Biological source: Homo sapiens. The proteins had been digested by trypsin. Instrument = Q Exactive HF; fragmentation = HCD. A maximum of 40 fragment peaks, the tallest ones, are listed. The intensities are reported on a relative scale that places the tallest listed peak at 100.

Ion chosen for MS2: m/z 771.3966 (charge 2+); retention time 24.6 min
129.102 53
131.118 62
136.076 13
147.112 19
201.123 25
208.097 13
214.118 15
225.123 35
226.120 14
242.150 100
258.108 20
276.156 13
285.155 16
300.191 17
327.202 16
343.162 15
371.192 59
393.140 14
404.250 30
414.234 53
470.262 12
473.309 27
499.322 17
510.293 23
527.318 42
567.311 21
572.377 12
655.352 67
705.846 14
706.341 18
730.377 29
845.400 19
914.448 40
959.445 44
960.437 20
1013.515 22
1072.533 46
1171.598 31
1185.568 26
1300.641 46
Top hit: LQEVLNDYYKEK [firm]
Modifications: none
Calculated mass: 1540.7773 Da
Precursor error: +0.9 ppm
Explained intensity: 57%
Bonds covered: 10 of 11
Protein: Protein LTV1 homolog (LTV1, Q96GA3)
Organism: Homo sapiens
Residues whose order the peaks leave open: L1-Q2
Marked peaks: y1-H2O 129.102, immonium Y 136.076, y1 147.112, b2-NH3 225.123, b2 242.150, internal QE 258.108, y2 276.156, internal VLN 327.202, internal LND 343.162, b3 371.192, internal NDY 393.140, y3 404.250, b4 470.262, y4 567.311, y11-H2O²⁺ 705.846, y11-NH3²⁺ 706.341, y5 730.377, y6 845.400, y7 959.445, y8 1072.533, y9 1171.598, y10 1300.641